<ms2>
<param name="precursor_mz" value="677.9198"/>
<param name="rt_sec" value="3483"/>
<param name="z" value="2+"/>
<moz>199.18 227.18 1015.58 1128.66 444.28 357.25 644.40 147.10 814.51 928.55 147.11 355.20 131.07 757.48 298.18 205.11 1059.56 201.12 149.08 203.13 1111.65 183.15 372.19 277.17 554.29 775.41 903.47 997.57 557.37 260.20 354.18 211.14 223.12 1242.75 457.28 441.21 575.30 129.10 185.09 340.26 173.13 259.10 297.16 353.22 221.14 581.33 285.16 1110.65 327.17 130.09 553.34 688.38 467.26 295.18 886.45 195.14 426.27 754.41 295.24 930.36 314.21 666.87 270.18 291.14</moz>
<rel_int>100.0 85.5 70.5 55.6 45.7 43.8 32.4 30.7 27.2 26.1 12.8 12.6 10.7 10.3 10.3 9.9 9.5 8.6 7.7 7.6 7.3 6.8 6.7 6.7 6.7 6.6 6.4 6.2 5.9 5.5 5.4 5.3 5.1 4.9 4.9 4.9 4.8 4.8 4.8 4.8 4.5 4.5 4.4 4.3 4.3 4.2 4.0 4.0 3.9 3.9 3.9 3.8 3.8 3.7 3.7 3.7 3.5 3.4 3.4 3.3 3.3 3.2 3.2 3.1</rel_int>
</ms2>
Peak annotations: 147.11 y1 +K, 260.20 y2 +I, 357.25 y3 +P, 444.28 y4 +S, 557.37 y5 +I, 644.40 y6 +S, 757.48 y7 +L, 814.51 y8 +G, 928.55 y9 +N, 1015.58 y10 +S, 1128.66 y11 +L, 227.18 b2 +LL, 340.26 b3 +L, 129.10 y1-18, 130.09 y1-17, 426.27 y4-18, 997.57 y10-18, 1110.65 y11-18, 1111.65 y11-17, 581.33 b6-17, 199.18 a2, 173.13 int LS-28, 183.15 int PI-28, 185.09 int SP, 201.12 int LS, 211.14 int PI, 259.10 int SNG, 285.16 int NGL, 298.18 int ISP, 314.21 int LLS, 372.19 int LSNG
Peptide: LLLSNGLSISPIK
Estimated probability: 0.99
Mods: none | Elemental formula: C62H111N15O18 | Backbone bonds with an ion: 11 of 12 | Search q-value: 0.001 | From protein: Beta-chimaerin (BJF96_g8733, A0A2J8CY98) | Position in protein: 308-320

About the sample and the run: Species sampled: Verticillium dahliae. Conditions of this sample: strain: Vd592; material: mycelium. Digest: trypsin. The instrument in this experiment was Q Exactive; ions were fragmented by HCD.